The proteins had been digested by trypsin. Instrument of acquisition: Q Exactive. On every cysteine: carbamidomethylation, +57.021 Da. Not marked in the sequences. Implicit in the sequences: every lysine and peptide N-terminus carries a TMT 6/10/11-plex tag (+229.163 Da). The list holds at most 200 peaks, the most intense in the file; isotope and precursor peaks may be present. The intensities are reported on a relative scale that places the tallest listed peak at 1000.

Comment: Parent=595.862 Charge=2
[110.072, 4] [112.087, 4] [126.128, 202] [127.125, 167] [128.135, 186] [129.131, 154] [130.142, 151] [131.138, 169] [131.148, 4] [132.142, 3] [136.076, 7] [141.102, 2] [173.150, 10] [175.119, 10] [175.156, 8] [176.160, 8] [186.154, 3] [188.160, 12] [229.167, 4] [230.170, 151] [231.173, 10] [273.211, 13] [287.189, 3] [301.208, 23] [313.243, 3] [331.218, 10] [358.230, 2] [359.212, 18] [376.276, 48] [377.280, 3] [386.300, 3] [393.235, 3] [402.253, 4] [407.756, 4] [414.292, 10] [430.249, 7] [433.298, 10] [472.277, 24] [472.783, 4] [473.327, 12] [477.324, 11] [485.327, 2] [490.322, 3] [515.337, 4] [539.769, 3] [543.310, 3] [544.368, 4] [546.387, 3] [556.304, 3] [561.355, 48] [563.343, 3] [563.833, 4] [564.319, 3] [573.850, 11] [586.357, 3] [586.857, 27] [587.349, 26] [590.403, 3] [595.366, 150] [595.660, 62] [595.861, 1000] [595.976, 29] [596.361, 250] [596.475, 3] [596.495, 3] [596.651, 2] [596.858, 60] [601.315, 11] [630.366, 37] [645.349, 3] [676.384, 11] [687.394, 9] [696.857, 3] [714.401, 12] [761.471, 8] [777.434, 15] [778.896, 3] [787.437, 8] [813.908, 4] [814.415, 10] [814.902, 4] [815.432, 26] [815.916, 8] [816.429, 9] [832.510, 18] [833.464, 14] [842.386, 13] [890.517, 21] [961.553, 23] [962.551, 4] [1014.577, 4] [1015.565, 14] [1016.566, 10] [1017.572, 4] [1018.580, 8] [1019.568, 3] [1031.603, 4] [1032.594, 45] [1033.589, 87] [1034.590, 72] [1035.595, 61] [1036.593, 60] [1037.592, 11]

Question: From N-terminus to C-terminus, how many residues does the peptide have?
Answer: 7 residues.

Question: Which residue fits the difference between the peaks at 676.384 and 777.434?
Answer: It works out to 101.050, which fits threonine (T) (residue mass 101.048).

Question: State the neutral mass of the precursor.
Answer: 1189.709 Da, from (m/z − 1.00728) × 2.

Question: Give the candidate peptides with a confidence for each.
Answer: ALTDGQK, probability 0.95

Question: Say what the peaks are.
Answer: 126.128 reporter ion, 127.125 reporter ion, 128.135 reporter ion, 129.131 reporter ion, 130.142 reporter ion, 131.138 reporter ion, 131.148 reporter ion, 132.142 reporter ion isotope, 230.170 intact tag, 231.173 intact tag isotope, 273.211 a1, 301.208 b1, 376.276 y1, 377.280 y1 isotope, 386.300 a2, 414.292 b2, 515.337 b3, 561.355 y3, 586.857 precursor-H2O++, 587.349 precursor-NH3++, 595.861 precursor++, 596.361 precursor++ isotope, 630.366 b4, 676.384 y4, 687.394 b5, 777.434 y5, 890.517 y6

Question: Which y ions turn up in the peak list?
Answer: y1, y3, y4, y5 and y6.

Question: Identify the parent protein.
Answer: Guanylate-binding protein 7 (Gbp7, Q91Z40), residues 480 to 486.

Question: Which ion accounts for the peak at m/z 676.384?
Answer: m/z 676.384 corresponds to y4, i.e. the last 4 residues (DGQK), charge 1+.